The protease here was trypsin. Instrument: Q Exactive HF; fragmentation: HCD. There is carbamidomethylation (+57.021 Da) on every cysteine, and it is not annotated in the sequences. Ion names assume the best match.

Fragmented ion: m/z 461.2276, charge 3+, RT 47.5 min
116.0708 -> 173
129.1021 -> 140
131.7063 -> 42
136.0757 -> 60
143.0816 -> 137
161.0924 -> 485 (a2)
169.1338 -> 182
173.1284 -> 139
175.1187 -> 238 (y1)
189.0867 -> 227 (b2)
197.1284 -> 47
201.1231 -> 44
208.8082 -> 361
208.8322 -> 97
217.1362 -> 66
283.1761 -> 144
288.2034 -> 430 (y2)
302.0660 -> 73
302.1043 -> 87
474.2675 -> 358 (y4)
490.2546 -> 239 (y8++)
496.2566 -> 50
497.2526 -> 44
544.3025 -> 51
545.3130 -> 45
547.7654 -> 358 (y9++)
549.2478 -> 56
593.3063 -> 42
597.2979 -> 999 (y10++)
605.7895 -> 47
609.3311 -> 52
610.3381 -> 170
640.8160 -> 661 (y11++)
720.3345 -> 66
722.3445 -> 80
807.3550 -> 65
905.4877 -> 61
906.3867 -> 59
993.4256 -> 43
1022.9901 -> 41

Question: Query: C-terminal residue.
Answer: R (arginine).

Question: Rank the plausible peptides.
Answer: TSVDRFSDGEIR (prob. 99%)

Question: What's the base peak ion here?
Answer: Ion y10++ is the peak at m/z 597.2979: the last 10 residues (VDRFSDGEIR), charge 2+.